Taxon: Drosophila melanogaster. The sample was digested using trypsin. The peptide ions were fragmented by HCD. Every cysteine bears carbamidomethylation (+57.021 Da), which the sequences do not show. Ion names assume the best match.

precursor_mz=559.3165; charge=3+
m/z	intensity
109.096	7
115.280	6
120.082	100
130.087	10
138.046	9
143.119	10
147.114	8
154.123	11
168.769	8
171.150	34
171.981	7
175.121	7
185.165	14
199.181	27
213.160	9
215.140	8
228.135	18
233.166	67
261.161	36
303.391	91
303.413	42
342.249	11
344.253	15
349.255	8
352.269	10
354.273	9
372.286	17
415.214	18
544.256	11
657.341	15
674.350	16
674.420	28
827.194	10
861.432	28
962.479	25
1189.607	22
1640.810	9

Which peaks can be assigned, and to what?
120.082 (imm. F), 130.087 (y1-NH3), 147.114 (y1), 215.140 (int(LT)), 228.135 (int(LGG)), 233.166 (a2), 261.161 (b2), 415.214 (y3), 544.256 (y4), 657.341 (y5), 861.432 (y7), 962.479 (y8), 1189.607 (y11)

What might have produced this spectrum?
- FLLLGGLTGFLEHMK | high